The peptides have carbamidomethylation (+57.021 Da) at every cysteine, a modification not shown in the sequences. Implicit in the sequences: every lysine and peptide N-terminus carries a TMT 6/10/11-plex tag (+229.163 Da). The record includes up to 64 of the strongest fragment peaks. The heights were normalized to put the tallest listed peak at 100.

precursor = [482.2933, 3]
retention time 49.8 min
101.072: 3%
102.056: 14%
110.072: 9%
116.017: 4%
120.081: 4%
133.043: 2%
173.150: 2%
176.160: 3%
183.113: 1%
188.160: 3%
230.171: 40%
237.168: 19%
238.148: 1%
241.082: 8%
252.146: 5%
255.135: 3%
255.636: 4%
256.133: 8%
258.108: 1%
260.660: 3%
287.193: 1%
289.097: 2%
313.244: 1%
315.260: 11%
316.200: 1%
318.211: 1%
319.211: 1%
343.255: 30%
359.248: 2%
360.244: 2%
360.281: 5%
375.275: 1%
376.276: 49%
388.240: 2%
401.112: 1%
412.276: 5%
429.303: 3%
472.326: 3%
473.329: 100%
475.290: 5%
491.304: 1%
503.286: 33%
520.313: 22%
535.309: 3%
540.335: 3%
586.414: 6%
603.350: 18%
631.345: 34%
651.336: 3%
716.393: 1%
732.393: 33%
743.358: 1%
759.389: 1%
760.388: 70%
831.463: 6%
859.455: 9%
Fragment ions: 101.072 (imm Q), 102.056 (imm E), 133.043 (imm C(cam)), 230.171 (intact tag), 237.168 (y2 2+), 258.108 (int(QE)), 289.097 (int(CQ)), 315.260 (a1), 343.255 (b1), 359.248 (y1-NH3), 376.276 (y1), 473.329 (y2), 475.290 (a2), 503.286 (b2), 586.414 (y3), 603.350 (a3), 631.345 (b3), 732.393 (a4), 743.358 (b4-NH3), 760.388 (b4), 831.463 (a5), 859.455 (b5)
Sequences that fit: {"ICQEVLPK": "99%"}
Chemical formula: C59[13C]8H115N13[15N]2O17S
Monoisotopic mass: 1443.8525 Da
Explained intensity: 80%
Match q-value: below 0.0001
Neutral mass: 1443.858 Da

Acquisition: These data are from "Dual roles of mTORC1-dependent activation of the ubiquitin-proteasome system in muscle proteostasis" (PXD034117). Species sampled: Mus musculus. Recorded for this sample: material: skeletal muscle. Cleaved with trypsin. Note that the instrument was Q Exactive HF.